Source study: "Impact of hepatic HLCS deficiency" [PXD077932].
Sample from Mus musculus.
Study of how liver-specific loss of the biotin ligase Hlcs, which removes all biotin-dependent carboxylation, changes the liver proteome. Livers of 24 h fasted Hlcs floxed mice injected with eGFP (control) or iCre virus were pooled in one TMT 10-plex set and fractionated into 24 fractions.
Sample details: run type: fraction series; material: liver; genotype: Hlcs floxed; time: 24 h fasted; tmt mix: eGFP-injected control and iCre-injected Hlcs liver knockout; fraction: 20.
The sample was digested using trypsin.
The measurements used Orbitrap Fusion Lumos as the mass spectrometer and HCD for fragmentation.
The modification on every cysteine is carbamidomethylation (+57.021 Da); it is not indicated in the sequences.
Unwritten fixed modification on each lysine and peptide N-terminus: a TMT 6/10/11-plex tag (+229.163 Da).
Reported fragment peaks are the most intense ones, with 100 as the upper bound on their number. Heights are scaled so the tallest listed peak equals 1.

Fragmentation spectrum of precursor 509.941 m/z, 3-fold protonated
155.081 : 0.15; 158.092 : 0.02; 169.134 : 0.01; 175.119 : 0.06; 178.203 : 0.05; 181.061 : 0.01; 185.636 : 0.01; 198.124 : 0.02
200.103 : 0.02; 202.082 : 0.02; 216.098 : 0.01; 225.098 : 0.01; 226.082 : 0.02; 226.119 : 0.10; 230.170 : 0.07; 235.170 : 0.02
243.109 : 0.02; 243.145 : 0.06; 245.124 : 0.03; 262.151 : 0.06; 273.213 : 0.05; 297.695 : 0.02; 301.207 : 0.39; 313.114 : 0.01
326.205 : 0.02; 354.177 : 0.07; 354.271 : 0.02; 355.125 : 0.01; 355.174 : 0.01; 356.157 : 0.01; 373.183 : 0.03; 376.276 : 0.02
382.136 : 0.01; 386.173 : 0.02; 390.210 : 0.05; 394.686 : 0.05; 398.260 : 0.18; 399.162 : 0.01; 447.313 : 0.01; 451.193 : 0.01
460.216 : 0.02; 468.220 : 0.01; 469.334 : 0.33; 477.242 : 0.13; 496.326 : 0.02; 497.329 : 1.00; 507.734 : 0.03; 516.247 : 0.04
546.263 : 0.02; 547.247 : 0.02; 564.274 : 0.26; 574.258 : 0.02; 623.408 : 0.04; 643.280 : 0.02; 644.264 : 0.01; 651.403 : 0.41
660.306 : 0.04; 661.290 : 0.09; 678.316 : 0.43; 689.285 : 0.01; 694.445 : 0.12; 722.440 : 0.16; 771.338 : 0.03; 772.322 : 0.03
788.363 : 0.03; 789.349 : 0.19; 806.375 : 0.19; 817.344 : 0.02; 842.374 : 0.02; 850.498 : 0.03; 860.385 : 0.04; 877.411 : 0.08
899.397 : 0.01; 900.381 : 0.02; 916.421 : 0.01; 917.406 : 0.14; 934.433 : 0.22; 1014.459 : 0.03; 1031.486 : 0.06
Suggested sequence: APVPGAQNSSQSR (99%)
Modified residues: only the fixed ones; Chemical formula: C60[13C]4H107N20[15N]O22; Matched intensity: 90%; Backbone bonds with an ion: 12 of 12; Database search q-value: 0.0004; Protein: Stomatin-like protein 2, mitochondrial (Stoml2, Q99JB2); Species: Mus musculus; Residues the ladder does not order: none
Peak assignments:
155.081	internal-PG
158.092	y1-NH3
175.119	y1
200.103	internal-AQ
202.082	internal-NS
216.098	internal-SQ
226.119	internal-PGA
230.170	tag ion
243.109	internal-QN
245.124	y2-NH3
262.151	y2
273.213	a1
301.207	b1
354.177	internal-PGAQ
373.183	y3-NH3
390.210	y3
394.686	y7-H2O 2+
398.260	b2
460.216	y4-NH3
468.220	internal-PGAQN
469.334	a3
477.242	y4
497.329	b3
507.734	y10-NH3 2+
516.247	y10 2+
546.263	y5-H2O
547.247	y5-NH3
564.274	y5
623.408	a5
651.403	b5
660.306	y6-H2O
661.290	y6-NH3
678.316	y6
694.445	a6
722.440	b6
788.363	y7-H2O
789.349	y7-NH3
806.375	y7
850.498	b7
860.385	y8-NH3
877.411	y8
916.421	y9-H2O
917.406	y9-NH3
934.433	y9
1014.459	y10-NH3
1031.486	y10